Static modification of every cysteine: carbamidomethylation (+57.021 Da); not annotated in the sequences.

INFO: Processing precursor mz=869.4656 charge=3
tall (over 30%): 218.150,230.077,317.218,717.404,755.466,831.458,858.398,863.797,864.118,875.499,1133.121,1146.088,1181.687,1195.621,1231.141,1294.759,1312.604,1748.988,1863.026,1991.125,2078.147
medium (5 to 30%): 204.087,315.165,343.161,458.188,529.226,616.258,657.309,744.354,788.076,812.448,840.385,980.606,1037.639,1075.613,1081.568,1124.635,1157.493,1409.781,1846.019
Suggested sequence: DGGLDASKNPNKDLGSGPKPLVEVAK
Confidence: very strong, 99%
Also possible: none close
Modifications: none; Formula: C112H188N32O39; Calculated mass: 2605.3711 Da; Error: +1.5 ppm; Source protein: Uncharacterized protein (SMACR_05340, A0A8S8ZSR6); Stretches of unproven order: D1-G3, P10-K12, G15-S16, P18-K19, P20-E23, A25-K26
Peak annotations: y2 = 218.150, b3 = 230.077, a4 = 315.165, y3 = 317.218, b4 = 343.161, b5 = 458.188, b6 = 529.226, b7 = 616.258, b8 = 744.354, y7 = 755.466, b9-H2O = 840.385, b9 = 858.398, precursor-NH3+++ = 863.797, y9 = 980.606, y10 = 1037.639, y12 = 1181.687, y13 = 1294.759, b13 = 1312.604, y14 = 1409.781, y17 = 1748.988, y18-NH3 = 1846.019, y18 = 1863.026, y19 = 1991.125, y20 = 2078.147

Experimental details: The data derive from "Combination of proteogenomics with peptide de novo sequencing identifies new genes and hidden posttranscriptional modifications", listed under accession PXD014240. This sample is of Sordaria macrospora origin. Conditions of this sample: strain: R19027 (wild type); genotype: wild type; genome: PRJNA391581; material: mycelium; time: 7 days; medium: BMM liquid medium; method: trypsin digestion, pH 8. The sample was digested using trypsin.